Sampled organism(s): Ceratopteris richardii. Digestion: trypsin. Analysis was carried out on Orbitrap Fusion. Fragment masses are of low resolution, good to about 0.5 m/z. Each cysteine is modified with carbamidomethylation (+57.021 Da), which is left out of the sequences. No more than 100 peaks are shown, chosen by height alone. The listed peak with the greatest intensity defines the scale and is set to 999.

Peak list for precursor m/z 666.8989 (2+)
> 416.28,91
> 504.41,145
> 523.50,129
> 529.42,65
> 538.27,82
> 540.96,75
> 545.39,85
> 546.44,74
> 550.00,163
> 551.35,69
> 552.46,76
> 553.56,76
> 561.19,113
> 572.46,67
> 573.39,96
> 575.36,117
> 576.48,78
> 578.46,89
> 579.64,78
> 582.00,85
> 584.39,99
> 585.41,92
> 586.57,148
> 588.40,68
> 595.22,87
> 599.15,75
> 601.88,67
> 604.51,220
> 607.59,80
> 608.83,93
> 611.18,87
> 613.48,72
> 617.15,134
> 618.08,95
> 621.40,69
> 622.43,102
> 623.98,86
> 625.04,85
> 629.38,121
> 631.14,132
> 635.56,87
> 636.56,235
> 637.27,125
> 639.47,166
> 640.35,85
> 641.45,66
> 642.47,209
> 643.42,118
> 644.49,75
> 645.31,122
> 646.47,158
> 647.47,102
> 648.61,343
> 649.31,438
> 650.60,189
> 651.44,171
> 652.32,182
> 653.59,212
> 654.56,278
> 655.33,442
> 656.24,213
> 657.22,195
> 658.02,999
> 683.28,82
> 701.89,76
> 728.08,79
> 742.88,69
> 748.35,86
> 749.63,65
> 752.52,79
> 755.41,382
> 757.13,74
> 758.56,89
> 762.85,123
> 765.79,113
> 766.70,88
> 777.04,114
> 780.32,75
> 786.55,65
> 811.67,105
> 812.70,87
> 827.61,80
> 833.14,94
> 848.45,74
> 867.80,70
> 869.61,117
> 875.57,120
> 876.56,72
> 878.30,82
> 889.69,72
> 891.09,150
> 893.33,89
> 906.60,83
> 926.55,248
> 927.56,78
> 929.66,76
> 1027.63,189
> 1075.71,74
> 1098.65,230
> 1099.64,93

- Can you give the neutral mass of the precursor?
  The expression (m/z − 1.00728) × 2 evaluates to 1331.783 Da.

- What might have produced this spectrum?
  YAATGNIIIAVVK 99%

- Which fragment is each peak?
  416.28,y4
529.42,y5
550.00,y11²⁺
561.19,b6-NH3
642.47,y6
658.02,p-H2O²⁺
755.41,y7
869.61,y8
926.55,y9
927.56,y9 13C
1027.63,y10
1098.65,y11
1099.64,y11 13C

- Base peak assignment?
  The identity of the m/z 658.02 peak is p-H2O²⁺: the whole peptide after loss of water.